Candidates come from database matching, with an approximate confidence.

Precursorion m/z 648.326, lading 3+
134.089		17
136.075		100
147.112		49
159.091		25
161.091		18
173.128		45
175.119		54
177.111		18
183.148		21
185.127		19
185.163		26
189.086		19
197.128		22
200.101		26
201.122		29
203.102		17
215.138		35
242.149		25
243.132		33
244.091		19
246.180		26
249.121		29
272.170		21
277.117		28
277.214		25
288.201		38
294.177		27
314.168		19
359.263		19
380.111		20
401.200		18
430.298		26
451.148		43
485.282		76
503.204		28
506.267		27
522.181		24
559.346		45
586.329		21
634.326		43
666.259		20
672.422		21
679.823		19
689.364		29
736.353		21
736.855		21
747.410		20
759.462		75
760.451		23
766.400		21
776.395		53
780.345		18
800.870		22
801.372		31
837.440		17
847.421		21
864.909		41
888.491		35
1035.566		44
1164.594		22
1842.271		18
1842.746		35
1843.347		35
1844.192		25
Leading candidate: TSDQAYIEFESIEAIVK - 99%
Modified residues: none
Backbone bonds with an ion: 13 of 16
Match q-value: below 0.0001
From protein: Phosphatidylinositol 3,4,5-trisphosphate 5-phosphatase 2 (INPPL1, O15357)
Protein positions: 742-758
Protein's organism: Homo sapiens
Observed mass: 1941.956 Da
Residues the ladder does not order: T1-S2, D3-A5
Peak labels:
136.08	imm(Y)
147.11	y1
161.09	a2
189.09	b2
246.18	y2
314.17	IEA internal
359.26	y3
401.20	SIEA internal
430.30	y4
503.20	b5
559.35	y5
666.26	b6
672.42	y6
759.46	y7
888.49	y8
1035.57	y9
1164.59	y10

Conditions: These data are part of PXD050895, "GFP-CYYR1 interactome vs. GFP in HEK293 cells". Sample origin: Homo sapiens. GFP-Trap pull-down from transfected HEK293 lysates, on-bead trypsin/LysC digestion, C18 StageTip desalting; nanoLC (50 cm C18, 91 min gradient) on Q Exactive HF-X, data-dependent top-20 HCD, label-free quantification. Sample details: strain: HEK293; material: cell lysate; extract: GFP-Trap affinity pull-down. Protease used: trypsin. How were the spectra acquired? On Q Exactive HF-X, using HCD.